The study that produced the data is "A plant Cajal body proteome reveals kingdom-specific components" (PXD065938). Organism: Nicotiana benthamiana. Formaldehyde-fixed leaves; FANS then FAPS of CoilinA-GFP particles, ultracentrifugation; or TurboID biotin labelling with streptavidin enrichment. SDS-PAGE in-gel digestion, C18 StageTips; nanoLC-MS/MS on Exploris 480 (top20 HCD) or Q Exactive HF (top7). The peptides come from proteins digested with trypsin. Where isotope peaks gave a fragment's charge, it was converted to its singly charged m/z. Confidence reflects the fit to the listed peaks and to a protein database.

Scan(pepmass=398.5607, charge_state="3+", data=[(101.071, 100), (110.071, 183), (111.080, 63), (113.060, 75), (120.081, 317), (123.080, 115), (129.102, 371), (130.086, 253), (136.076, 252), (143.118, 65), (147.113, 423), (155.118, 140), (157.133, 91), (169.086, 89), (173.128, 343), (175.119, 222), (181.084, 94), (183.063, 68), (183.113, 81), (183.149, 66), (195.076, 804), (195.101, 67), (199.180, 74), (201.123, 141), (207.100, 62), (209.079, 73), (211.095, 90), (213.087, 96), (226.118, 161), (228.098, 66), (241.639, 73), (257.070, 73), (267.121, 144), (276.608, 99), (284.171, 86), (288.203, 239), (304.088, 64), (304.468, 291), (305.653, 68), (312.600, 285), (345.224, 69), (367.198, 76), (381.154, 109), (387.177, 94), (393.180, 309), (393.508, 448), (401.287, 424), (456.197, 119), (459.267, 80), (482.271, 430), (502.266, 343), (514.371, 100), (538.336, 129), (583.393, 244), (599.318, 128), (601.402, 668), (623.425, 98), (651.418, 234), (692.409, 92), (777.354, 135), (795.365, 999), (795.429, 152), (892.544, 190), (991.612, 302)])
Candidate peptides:
#1 LPQYPLPTHK (confidence 0.99)
Share of listed intensity explained: 23% | Observed mass: 1192.660 Da
Ion assignments:
- y4, 482.271
- y1, 147.113
- y1-18, 129.102
- b4, 502.266
- y1-17, 130.086
- immonium Y, 136.076
- immonium H, 110.071
- b5, 599.318
- immonium Q, 101.071
- y6, 692.409
- y2, 284.171
- y4^2+, 241.639
- a2, 183.149